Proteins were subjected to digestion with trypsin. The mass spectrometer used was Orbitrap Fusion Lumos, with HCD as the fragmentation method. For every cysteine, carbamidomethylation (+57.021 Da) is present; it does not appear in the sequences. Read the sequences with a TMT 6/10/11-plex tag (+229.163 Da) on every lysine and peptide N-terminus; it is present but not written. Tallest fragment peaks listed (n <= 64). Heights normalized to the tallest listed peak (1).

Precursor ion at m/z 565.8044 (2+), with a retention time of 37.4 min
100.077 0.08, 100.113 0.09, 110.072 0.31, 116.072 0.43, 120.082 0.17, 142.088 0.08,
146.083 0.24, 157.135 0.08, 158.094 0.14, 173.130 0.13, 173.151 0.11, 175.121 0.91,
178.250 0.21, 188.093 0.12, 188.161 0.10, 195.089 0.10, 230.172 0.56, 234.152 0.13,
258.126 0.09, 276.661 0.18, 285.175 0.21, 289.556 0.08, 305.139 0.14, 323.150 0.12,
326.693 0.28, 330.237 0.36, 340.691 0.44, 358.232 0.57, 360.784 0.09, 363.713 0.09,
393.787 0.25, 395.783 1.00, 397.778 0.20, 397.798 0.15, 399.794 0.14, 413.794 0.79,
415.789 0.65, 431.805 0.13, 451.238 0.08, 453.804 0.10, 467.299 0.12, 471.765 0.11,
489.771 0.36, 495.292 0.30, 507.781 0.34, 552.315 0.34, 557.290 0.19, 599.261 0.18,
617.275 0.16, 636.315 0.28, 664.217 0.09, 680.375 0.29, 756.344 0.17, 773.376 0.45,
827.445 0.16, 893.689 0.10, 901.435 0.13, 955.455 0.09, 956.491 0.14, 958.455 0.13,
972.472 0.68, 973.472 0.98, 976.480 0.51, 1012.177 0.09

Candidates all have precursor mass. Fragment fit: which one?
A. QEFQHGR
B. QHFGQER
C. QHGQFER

The answer is QHGQFER, option C. Matched ions (b and y): 4 for A, 7 for B and 11 for C.

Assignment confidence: firm
Fragment annotation:
| m/z | ion |
|---|---|
| 175.12 | y1 |
| 451.24 | y3 |
| 636.32 | y5 |
| 773.38 | y6 |
| 358.23 | b1 |
| 495.29 | b2 |
| 552.32 | b3 |
| 680.38 | b4 |
| 340.69 | b4 2+ |
| 827.45 | b5 |
| 956.49 | b6 |
| 158.09 | y1-NH3 |
| 756.34 | y6-NH3 |
| 330.24 | a1 |
| 467.30 | a2 |
| 557.29 | parent-NH3 2+ |
| 323.15 | HGQ internal |
| 110.07 | Imm-H |
| 120.08 | Imm-F |
| 230.17 | tag ion |